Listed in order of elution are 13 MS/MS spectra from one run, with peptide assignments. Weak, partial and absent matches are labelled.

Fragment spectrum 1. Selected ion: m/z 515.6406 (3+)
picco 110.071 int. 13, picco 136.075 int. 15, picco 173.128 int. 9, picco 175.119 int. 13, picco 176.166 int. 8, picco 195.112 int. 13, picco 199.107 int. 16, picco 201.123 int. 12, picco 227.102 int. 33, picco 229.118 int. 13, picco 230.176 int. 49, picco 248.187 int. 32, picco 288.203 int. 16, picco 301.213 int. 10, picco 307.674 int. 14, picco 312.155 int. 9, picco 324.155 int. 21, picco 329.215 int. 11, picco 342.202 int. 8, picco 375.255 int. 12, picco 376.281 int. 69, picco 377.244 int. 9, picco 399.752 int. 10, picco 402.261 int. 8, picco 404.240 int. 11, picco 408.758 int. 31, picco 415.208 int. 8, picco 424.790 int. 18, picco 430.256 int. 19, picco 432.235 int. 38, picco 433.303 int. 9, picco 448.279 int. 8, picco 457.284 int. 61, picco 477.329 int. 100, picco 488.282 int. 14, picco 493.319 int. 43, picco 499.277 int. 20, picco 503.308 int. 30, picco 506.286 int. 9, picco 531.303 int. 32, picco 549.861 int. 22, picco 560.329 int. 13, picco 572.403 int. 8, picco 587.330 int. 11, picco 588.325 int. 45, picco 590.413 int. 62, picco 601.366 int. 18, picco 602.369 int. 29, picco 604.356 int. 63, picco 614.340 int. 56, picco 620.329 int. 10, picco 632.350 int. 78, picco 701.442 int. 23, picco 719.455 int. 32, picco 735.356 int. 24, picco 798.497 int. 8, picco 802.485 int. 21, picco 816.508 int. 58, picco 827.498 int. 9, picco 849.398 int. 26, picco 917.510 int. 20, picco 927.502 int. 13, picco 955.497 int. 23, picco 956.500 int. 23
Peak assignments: 376.281 is y(1), 477.329 is y(2), 590.413 is y(3), 719.455 is y(4), 816.508 is y(5), 408.758 is y(5)(2+), 457.284 is y(6)(2+), 432.235 is b(4), 531.303 is b(5), 632.350 is b(6), 955.497 is b(9), 572.403 is y(3)-H2O, 701.442 is y(4)-H2O, 798.497 is y(5)-H2O, 399.752 is y(5)-H2O(2+), 448.279 is y(6)-H2O(2+), 415.208 is b(4)-NH3, 614.340 is b(6)-H2O, 307.674 is b(6)-H2O(2+), 404.240 is a(4), 503.308 is a(5), 604.356 is a(6), 173.128 is int(VT-CO), 195.112 is int(PP), 199.107 is int(TP), 201.123 is int(VT), 227.102 is int(PE), 324.155 is int(PPE), 956.500 is b(9) iso1
Call: RGFAVTPPELTK(+229.16)
Confidence: very strong, 99%
Next best: n/a
Calculated mass: 1543.8925 Da
Protein's organism: Escherichia coli

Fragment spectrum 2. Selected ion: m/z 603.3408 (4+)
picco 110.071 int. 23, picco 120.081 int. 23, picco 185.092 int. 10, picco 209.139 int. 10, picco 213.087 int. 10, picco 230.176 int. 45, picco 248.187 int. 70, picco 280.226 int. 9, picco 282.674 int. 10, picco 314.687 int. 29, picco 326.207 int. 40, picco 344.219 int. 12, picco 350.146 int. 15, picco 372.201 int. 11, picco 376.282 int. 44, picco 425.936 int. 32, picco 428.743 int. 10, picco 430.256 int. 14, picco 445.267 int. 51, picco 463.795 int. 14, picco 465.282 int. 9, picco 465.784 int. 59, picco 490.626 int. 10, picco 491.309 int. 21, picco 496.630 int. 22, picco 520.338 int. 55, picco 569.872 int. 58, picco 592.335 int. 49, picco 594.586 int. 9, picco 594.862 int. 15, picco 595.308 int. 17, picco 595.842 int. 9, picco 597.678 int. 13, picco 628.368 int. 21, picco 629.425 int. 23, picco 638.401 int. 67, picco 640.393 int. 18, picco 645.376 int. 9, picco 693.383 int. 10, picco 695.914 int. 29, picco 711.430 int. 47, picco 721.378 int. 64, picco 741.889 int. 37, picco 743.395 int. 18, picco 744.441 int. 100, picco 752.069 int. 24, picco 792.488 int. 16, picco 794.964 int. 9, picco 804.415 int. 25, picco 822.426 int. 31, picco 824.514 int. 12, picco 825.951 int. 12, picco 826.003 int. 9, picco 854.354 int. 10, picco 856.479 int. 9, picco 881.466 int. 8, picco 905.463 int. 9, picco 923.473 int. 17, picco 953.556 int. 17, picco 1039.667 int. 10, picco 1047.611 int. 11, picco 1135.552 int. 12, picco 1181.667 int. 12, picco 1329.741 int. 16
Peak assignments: 430.256 is b(2), 640.393 is b(4), 711.430 is b(5), 824.514 is b(6), 953.556 is b(7), 1181.667 is b(9), 597.678 is b(12)(3+), 110.071 is Imm-H
Call: (+229.16)-EAPLAIELDHDK(+229.16)VM(+15.99)NIQ
Confidence: very weak, 35%
Next best: n/a

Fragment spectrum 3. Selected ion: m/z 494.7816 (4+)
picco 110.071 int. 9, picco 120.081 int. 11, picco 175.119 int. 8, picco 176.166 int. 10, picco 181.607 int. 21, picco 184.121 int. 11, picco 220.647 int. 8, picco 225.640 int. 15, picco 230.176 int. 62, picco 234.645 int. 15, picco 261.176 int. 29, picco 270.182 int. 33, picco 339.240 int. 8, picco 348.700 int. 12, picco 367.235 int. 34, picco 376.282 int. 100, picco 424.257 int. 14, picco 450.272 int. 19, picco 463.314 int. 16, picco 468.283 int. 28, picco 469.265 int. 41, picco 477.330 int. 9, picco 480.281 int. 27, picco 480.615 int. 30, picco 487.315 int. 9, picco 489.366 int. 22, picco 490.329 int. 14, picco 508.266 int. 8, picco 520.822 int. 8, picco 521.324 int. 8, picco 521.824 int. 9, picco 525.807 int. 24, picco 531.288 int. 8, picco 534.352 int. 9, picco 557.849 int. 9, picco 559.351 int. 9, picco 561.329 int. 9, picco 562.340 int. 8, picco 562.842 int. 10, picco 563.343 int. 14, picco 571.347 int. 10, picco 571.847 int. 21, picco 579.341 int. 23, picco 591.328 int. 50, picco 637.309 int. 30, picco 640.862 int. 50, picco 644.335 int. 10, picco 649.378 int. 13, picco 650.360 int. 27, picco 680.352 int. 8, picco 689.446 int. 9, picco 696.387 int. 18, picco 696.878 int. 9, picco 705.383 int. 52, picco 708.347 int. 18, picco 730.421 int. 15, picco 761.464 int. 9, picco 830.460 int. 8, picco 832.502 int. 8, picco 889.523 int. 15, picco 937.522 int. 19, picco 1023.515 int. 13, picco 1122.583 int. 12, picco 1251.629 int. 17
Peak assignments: 376.282 is y(1), 489.366 is y(2), 689.446 is y(4), 937.522 is y(6), 469.265 is y(6)(2+), 525.807 is y(7)(2+), 591.328 is y(8)(2+), 640.862 is y(9)(2+), 705.383 is y(10)(2+), 367.235 is b(1), 184.121 is b(1)(2+), 468.283 is b(2), 234.645 is b(2)(2+), 696.387 is b(4), 348.700 is b(4)(2+), 644.335 is b(9)(2+), 696.878 is y(10)-NH3(2+), 450.272 is b(2)-H2O, 225.640 is b(2)-H2O(2+), 339.240 is a(1), 110.071 is Imm-H
Call: (+229.16)-HTVEVMIPEAEIK(+229.16) and a sodium ion in place of a proton (+21.982 Da), position not fixed by the fragments
Confidence: strong, 90%
Next best: n/a
Protein's organism: Escherichia coli

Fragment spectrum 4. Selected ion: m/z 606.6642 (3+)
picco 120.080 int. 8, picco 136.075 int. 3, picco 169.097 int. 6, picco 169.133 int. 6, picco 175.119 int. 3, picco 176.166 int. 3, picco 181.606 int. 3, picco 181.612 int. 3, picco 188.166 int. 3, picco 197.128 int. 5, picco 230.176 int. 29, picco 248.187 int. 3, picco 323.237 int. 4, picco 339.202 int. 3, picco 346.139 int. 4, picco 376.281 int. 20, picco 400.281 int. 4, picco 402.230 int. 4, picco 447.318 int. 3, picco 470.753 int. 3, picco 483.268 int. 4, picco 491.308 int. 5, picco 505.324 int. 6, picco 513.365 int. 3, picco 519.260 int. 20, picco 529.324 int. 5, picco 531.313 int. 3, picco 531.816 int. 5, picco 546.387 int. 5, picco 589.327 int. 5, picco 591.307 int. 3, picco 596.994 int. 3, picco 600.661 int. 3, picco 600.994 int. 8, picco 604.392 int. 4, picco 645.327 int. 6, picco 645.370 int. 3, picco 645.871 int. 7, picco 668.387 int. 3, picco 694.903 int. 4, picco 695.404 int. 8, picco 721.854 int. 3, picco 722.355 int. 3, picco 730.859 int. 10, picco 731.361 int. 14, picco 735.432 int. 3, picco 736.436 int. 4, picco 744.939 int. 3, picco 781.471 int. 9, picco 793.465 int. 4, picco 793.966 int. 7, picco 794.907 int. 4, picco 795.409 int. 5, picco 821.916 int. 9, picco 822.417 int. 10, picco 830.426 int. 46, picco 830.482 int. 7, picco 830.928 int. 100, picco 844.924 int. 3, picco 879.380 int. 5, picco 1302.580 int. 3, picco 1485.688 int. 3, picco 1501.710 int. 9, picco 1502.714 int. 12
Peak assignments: 376.281 is y(1), 505.324 is y(2), 668.387 is y(3), 781.471 is y(4), 645.327 is y(9)(2+), 400.281 is b(2), 529.324 is b(3), 600.661 is p-H2O(3+), 600.994 is p-NH3(3+), 136.075 is Imm-Y
Call: (+229.16)-GLENLSGDLYEK(+229.16) with a sodium ion in place of a proton (+21.982 Da) (unlocalised)
Confidence: weak, 40%
Next best: n/a

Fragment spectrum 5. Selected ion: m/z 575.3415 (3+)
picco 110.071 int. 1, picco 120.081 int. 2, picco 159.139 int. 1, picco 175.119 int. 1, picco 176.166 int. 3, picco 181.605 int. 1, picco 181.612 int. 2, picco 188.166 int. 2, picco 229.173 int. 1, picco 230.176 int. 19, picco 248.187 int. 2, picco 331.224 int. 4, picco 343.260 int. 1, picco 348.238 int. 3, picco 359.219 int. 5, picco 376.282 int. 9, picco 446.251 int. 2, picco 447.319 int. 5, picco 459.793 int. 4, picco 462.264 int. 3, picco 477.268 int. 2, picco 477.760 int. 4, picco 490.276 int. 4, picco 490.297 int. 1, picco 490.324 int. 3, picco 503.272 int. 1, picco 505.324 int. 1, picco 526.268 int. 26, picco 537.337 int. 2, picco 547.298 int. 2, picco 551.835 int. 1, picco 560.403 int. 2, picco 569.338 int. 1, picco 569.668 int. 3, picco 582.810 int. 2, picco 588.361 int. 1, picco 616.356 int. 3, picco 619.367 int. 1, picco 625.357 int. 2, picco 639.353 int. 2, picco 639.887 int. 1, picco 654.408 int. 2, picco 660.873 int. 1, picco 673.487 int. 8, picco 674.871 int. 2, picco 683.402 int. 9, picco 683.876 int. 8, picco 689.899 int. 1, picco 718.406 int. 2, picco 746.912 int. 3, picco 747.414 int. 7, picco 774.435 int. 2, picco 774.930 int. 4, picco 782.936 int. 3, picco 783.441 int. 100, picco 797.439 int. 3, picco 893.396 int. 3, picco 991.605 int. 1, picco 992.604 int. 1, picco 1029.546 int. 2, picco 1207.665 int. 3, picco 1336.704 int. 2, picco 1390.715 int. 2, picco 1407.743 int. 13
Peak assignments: 376.282 is y(1), 447.319 is y(2), 560.403 is y(3), 673.487 is y(4), 639.887 is y(10)(2+), 683.402 is y(11)(2+), 359.219 is b(1), 446.251 is b(2), 503.272 is b(3), 616.356 is b(4), 331.224 is a(1), 588.361 is a(4), 569.338 is p-H2O(3+), 569.668 is p-NH3(3+)
Call: (+229.16)-ESGIIQGDLIAK(+229.16), carrying a sodium ion in place of a proton (+21.982 Da) at an undetermined site
Confidence: strong, 90%
Next best: n/a
Protein's organism: Escherichia coli

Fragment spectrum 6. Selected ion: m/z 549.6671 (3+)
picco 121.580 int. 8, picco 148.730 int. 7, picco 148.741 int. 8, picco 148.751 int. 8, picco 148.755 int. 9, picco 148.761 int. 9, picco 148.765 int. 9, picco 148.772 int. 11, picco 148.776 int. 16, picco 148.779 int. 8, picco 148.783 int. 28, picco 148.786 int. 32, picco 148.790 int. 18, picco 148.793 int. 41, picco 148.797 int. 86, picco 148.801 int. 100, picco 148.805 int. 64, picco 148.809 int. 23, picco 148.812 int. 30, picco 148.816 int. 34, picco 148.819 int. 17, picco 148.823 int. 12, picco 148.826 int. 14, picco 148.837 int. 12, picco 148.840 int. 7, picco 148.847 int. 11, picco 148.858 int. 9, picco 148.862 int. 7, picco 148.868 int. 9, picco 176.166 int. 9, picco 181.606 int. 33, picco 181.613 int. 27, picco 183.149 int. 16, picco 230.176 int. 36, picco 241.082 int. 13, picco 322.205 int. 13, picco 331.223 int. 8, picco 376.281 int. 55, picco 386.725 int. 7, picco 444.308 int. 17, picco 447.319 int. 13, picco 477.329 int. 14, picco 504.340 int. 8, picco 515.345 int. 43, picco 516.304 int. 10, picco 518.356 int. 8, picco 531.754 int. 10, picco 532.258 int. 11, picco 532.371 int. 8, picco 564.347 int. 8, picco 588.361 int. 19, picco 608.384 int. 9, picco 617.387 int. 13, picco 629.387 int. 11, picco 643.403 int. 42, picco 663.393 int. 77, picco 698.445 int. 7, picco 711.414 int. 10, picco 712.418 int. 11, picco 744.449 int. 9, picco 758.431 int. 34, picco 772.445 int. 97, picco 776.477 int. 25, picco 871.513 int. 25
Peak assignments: 376.281 is y(1), 477.329 is y(2), 663.393 is y(4), 776.477 is y(5), 331.223 is b(1), 444.308 is b(2), 515.345 is b(3), 643.403 is b(4), 772.445 is b(5), 871.513 is b(6), 588.361 is y(3)-H2O, 744.449 is a(5)
Call: (+229.16)-TLAQEVLGT(+27.99)TK(+229.16)
Confidence: strong, 85%
Next best: n/a
Calculated mass: 1645.9656 Da
Protein's organism: Escherichia coli

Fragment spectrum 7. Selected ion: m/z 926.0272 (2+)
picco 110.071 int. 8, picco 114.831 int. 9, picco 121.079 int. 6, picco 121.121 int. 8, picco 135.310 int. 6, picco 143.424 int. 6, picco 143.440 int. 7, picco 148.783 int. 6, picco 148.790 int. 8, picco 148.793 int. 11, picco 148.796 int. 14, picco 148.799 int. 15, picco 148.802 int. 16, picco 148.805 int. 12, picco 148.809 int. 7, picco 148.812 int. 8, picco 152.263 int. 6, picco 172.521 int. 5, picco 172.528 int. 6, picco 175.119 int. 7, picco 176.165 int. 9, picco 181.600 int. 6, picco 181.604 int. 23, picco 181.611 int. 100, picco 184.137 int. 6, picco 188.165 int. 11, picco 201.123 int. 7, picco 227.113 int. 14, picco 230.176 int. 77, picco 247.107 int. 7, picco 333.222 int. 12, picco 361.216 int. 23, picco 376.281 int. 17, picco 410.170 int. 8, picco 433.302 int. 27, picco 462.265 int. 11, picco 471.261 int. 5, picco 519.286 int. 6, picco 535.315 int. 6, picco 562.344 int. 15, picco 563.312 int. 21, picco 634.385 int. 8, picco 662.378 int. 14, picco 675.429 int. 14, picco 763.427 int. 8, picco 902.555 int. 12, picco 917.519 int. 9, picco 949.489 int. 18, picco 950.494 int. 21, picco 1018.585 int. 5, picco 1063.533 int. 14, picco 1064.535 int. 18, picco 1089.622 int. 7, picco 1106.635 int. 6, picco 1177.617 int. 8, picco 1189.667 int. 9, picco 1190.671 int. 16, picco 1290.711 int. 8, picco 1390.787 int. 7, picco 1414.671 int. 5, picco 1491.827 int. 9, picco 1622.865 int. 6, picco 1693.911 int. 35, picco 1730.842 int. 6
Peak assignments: 376.281 is y(1), 433.302 is y(2), 562.344 is y(3), 675.429 is y(4), 902.555 is y(6), 1189.667 is y(9), 361.216 is b(1), 462.265 is b(2), 563.312 is b(3), 662.378 is b(4), 763.427 is b(5), 949.489 is b(7), 1063.533 is b(8), 333.222 is a(1), 535.315 is a(3), 634.385 is a(4), 917.519 is p-NH3(2+), 950.494 is b(7) iso1, 1064.535 is b(8) iso1
Call: (+229.16)-MTTVTADNILEGK(+229.16)
Confidence: very strong, 99%
Next best: n/a
Calculated mass: 1850.0225 Da
Protein's organism: Escherichia coli
Cleavage: one end was not made by the enzyme

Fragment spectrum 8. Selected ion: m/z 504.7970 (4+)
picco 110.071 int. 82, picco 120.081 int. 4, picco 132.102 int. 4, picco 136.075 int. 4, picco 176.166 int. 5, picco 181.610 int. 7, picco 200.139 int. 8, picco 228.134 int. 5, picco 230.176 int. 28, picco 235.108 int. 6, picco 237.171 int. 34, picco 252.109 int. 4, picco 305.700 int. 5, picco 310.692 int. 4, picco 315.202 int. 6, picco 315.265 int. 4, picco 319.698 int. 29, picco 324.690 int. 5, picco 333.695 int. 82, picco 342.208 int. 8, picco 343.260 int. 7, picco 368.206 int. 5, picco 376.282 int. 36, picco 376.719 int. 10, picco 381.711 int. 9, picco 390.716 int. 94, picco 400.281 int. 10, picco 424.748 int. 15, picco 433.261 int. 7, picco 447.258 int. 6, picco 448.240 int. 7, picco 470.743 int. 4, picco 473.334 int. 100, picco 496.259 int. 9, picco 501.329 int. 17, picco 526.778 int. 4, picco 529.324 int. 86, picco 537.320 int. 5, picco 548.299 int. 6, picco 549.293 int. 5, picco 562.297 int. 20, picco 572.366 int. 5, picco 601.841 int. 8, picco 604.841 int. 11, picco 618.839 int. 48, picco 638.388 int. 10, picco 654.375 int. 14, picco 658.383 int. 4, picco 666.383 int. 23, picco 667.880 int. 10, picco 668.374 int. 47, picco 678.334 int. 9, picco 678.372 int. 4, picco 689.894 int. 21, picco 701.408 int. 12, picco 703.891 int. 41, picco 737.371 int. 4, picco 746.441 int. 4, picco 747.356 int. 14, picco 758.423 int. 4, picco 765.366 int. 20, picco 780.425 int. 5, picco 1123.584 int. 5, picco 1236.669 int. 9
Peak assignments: 376.282 is y(1), 473.334 is y(2), 237.171 is y(2)(2+), 305.700 is y(3)(2+), 601.841 is y(9)(2+), 658.383 is y(10)(2+), 758.423 is y(12)(2+), 343.260 is b(1), 400.281 is b(2), 501.329 is b(3), 572.366 is b(4), 701.408 is b(5), 1123.584 is b(9), 1236.669 is b(10), 315.265 is a(1), 110.071 is Imm-H
Call: (+229.16)-LGTAEIESALVAHPK(+229.16) and a sodium ion in place of a proton (+21.982 Da), position not fixed by the fragments
Confidence: strong, 90%
Next best: n/a
Protein's organism: Escherichia coli

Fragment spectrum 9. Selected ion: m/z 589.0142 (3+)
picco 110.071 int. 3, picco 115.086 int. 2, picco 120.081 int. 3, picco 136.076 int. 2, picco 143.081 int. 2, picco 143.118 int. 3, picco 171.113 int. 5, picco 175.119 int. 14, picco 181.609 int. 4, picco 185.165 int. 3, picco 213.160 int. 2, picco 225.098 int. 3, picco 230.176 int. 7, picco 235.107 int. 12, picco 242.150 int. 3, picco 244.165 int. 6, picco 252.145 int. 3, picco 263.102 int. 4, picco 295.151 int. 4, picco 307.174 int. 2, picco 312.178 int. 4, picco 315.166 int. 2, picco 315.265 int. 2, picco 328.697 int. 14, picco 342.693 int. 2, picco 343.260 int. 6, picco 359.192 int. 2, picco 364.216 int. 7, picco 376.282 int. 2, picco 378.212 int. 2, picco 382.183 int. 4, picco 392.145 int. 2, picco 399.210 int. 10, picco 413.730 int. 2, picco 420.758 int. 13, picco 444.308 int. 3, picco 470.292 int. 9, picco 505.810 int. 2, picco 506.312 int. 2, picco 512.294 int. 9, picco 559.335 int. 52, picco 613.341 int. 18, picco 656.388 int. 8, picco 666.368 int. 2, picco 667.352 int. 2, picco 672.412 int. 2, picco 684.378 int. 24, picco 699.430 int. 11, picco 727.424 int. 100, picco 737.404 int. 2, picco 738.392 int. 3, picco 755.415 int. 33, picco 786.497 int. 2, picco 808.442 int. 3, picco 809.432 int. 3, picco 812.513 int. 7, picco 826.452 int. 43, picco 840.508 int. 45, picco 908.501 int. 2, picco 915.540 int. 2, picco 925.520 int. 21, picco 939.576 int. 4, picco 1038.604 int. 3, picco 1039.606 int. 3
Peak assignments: 175.119 is y(1), 312.178 is y(2), 399.210 is y(3), 512.294 is y(4), 613.341 is y(5), 307.174 is y(5)(2+), 684.378 is y(6), 342.693 is y(6)(2+), 755.415 is y(7), 378.212 is y(7)(2+), 826.452 is y(8), 413.730 is y(8)(2+), 925.520 is y(9), 1038.604 is y(10), 656.388 is b(4), 727.424 is b(5), 840.508 is b(6), 939.576 is b(7), 295.151 is y(2)-NH3, 382.183 is y(3)-NH3, 666.368 is y(6)-H2O, 667.352 is y(6)-NH3, 737.404 is y(7)-H2O, 738.392 is y(7)-NH3, 808.442 is y(8)-H2O, 809.432 is y(8)-NH3, 908.501 is y(9)-NH3, 812.513 is a(6), 115.086 is int(AA-CO), 143.081 is int(AA), 143.118 is int(VA-CO), 171.113 is int(VA), 185.165 is int(IV-CO), 213.160 is int(IV), 225.098 is int(SH), 242.150 is int(VAA), 315.166 is int(AAAT), 110.071 is Imm-H, 1039.606 is y(10) iso1
Call: (+229.16)-ITDPAIVAAATLSHR
Confidence: very strong, 99%
Next best: n/a
Calculated mass: 1764.0097 Da
Protein's organism: Escherichia coli
Cleavage: one end was not made by the enzyme

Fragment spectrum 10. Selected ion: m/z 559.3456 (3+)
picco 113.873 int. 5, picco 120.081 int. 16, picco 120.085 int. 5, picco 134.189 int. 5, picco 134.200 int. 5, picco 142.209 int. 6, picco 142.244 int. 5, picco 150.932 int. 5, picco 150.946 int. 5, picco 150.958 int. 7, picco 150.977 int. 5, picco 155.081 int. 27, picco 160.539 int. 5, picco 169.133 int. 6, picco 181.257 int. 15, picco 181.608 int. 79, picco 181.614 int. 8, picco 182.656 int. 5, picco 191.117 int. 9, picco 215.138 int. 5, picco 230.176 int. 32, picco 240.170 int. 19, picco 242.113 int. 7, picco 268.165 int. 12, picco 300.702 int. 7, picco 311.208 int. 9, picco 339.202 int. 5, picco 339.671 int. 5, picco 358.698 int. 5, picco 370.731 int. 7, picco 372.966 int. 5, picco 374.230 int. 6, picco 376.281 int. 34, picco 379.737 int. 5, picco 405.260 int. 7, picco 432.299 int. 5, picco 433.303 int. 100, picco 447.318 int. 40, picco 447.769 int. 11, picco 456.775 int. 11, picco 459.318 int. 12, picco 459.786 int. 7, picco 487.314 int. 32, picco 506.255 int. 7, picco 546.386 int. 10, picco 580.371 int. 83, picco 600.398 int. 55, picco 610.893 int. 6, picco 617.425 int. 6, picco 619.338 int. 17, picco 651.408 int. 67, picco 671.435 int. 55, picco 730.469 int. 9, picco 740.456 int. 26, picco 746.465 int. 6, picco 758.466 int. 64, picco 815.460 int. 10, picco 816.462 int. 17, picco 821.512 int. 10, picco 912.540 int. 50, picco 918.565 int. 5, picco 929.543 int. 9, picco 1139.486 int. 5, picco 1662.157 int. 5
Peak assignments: 376.281 is y(1), 433.303 is y(2), 580.371 is y(3), 651.408 is y(4), 821.512 is y(6), 918.565 is y(7), 459.786 is y(7)(2+), 374.230 is b(2), 487.314 is b(3), 600.398 is b(4), 671.435 is b(5), 758.466 is b(6), 912.540 is b(8), 740.456 is b(6)-H2O, 459.318 is a(3), 730.469 is a(6), 155.081 is int(PG), 242.113 is int(SPG), 120.081 is Imm-F
Call: (+229.16)-SGILASPGIAFGK(+229.16)
Confidence: very strong, 99%
Next best: n/a
Calculated mass: 1675.0074 Da
Protein's organism: Escherichia coli
Cleavage: one end was not made by the enzyme

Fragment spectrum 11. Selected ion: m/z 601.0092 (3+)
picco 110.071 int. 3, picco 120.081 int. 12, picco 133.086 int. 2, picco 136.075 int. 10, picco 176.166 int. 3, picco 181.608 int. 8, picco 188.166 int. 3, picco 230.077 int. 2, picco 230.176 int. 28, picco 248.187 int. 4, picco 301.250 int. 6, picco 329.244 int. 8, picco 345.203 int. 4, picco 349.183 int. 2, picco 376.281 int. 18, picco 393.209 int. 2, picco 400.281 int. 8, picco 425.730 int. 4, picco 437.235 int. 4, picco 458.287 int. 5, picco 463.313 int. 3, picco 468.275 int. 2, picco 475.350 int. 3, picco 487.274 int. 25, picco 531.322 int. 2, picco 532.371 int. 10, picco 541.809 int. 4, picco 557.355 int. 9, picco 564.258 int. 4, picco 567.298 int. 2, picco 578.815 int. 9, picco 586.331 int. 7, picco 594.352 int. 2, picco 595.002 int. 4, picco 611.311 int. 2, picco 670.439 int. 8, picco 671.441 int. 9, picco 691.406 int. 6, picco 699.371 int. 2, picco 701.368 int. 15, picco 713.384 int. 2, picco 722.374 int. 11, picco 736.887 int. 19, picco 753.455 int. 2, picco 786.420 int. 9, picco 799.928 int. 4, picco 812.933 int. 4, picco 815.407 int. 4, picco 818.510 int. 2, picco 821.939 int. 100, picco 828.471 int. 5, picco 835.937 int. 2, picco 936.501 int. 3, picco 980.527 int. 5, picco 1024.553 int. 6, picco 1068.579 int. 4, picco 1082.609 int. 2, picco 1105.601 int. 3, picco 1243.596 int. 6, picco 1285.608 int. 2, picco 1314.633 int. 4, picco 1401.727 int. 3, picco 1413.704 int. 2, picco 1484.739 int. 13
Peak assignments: no assignments
Call: unidentified

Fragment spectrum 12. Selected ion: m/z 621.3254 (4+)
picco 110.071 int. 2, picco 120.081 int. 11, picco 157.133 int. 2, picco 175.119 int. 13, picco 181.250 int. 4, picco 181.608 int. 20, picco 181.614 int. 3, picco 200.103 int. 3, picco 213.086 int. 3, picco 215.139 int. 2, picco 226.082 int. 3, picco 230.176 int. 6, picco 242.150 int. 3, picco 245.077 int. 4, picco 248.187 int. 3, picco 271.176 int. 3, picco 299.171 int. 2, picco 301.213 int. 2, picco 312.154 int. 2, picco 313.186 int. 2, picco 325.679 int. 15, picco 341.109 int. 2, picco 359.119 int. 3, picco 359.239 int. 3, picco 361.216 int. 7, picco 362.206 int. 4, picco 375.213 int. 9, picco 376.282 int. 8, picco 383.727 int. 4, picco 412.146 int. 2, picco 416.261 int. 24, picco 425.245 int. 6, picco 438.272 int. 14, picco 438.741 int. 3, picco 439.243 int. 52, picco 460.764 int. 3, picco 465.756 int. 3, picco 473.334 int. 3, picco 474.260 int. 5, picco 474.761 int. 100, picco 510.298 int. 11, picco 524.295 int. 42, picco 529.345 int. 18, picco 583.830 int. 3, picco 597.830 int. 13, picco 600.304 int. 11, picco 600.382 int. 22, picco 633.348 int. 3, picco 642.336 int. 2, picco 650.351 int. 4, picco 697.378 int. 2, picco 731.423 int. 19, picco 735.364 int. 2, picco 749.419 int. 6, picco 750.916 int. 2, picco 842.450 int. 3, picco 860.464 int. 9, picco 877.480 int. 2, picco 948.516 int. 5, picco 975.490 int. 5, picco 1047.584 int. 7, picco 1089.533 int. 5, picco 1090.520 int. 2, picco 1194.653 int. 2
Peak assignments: 175.119 is y(1), 359.239 is y(3), 416.261 is y(4), 529.345 is y(5), 600.382 is y(6), 731.423 is y(7), 860.464 is y(8), 975.490 is y(9), 1089.533 is y(10), 301.213 is b(1), 438.272 is b(2), 650.351 is b(4), 325.679 is b(4)(2+), 749.419 is b(5), 375.213 is b(5)(2+), 877.480 is b(6), 439.243 is b(6)(2+), 948.516 is b(7), 474.761 is b(7)(2+), 1047.584 is b(8), 524.295 is b(8)(2+), 1194.653 is b(9), 597.830 is b(9)(2+), 633.348 is b(10)(2+), 697.378 is b(11)(2+), 271.176 is y(2)-NH3, 842.450 is y(8)-H2O, 600.304 is y(11)-H2O(2+), 465.756 is b(7)-H2O(2+), 200.103 is int(QA), 213.086 is int(PD), 242.150 is int(ALG), 245.077 is int(DE), 299.171 is int(VQA), 312.154 is int(PDV), 313.186 is int(ALGA), 341.109 is int(NDE-H2O), 359.119 is int(NDE), 110.071 is Imm-H, 120.081 is Imm-F
Call: (+229.16)-AHPDVQAVFAQNDEMALGALR
Confidence: very strong, 99%
Next best: n/a
Calculated mass: 2481.2637 Da
Protein's organism: Escherichia coli
Cleavage: one end was not made by the enzyme

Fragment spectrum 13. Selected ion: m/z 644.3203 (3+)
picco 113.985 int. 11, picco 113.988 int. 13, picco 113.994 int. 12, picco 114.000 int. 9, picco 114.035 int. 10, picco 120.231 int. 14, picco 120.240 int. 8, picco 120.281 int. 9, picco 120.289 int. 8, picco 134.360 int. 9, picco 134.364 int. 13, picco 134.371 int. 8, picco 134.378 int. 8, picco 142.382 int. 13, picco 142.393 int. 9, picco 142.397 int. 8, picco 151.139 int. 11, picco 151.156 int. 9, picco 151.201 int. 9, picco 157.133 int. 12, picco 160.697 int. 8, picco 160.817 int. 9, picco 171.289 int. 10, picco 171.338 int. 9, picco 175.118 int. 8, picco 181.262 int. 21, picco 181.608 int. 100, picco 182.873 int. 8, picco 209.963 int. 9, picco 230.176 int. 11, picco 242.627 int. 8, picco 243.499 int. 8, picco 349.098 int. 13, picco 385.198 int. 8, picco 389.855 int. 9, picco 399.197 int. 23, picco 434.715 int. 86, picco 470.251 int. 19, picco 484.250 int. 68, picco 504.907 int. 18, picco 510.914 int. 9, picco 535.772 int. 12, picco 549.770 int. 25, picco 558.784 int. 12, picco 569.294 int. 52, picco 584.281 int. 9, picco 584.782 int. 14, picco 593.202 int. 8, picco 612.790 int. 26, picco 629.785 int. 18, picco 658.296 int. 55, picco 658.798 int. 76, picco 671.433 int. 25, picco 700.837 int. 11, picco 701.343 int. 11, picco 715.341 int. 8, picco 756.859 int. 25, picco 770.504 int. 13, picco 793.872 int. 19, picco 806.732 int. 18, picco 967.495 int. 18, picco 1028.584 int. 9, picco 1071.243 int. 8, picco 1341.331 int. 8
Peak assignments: 569.294 is b(3), 399.197 is b(5)(2+), 434.715 is b(6)(2+), 967.495 is b(7), 484.250 is b(7)(2+), 549.770 is b(8)(2+), 629.785 is b(9)(2+), 658.296 is b(10)(2+), 793.872 is b(13)(2+), 658.798 is b(10)(2+) iso1
Call: (+229.16)-DSHPMAVMC(+57.02)GITGALAA
Confidence: very strong, 98%
Next best: n/a
Calculated mass: 1929.9314 Da
Protein's organism: Escherichia coli
Cleavage: one end was not made by the enzyme

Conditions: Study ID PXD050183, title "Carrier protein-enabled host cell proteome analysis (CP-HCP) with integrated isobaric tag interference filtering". Source organism: Escherichia coli. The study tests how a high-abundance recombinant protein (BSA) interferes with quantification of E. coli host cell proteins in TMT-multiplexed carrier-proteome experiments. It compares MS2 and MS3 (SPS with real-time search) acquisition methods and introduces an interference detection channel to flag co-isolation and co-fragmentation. Experimental condition: strain: DH5-alpha; material: cell lysate digest; medium: LB broth. Protease for the digest: trypsin. Acquired on Orbitrap Fusion with HCD.